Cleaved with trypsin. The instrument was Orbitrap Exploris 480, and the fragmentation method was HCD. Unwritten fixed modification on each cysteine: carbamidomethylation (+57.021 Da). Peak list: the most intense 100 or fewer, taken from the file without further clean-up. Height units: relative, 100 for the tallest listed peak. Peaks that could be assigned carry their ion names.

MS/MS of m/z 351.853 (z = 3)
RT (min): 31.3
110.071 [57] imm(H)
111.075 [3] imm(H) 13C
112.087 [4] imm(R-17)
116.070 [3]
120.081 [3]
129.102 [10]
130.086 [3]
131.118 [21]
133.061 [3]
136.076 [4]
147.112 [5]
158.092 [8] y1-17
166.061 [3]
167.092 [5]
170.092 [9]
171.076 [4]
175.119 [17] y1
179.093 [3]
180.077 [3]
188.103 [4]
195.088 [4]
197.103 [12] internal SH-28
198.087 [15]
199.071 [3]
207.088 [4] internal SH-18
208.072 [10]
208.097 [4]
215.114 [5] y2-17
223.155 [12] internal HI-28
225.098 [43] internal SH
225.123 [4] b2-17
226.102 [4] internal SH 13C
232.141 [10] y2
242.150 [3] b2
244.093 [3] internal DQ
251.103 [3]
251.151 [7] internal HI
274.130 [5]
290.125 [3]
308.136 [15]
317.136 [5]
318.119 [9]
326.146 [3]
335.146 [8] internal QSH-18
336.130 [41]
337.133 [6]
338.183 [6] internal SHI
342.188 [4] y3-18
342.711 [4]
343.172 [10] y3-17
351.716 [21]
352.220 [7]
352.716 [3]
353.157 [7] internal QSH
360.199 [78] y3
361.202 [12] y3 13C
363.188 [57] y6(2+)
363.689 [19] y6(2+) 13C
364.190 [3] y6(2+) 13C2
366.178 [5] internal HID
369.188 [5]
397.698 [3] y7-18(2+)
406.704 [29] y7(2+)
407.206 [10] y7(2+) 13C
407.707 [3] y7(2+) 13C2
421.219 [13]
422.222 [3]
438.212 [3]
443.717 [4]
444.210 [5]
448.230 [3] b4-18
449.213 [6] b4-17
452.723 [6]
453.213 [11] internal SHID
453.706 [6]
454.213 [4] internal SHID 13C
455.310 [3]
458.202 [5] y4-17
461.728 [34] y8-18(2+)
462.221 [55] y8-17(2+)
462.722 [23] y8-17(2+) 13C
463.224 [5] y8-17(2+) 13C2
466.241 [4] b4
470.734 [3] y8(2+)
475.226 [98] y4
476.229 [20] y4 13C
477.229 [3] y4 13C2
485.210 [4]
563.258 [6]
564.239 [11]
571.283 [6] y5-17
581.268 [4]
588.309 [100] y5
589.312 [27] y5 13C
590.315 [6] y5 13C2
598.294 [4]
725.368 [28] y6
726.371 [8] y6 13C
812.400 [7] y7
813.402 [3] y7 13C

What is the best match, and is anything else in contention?
1. LQSHIDQGR (very strong, 99%)

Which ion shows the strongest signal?
You are looking at y5 at m/z 588.309, which corresponds to the last 5 residues (IDQGR), charge 1+.

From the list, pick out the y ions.
y1, y2, y3, y4, y5, y6, y7 and y8.